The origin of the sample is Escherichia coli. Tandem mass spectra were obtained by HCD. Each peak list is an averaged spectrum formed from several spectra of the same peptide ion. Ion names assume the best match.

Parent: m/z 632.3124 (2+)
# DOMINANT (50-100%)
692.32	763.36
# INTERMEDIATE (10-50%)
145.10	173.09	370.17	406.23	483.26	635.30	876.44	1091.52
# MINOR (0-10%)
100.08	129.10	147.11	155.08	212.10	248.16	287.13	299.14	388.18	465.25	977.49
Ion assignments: y1 +K at 147.11, y2 +T at 248.16, y4 +SA at 406.23, y7 +GGD at 635.30, y8 +G at 692.32, y9 +A at 763.36, y10 +I at 876.44, y11 +T at 977.49, y13 +GG at 1091.52, b2 +AT at 173.09, b4 +GG at 287.13, b5 +T at 388.18, y1-H2O at 129.10, b2-H2O at 155.08, b3-H2O at 212.10, b5-H2O at 370.17, b6-H2O at 483.26, a2 at 145.10
Sequence: ATGGTIAGGGDSATK (confident, 99%)
Mods: none; Monoisotopic mass: 1262.6103 Da; Matched intensity: 94%; Cleavages seen: 9 of 14; Protein match: L-asparaginase 2 (ansB, P00805); Residues: 30-44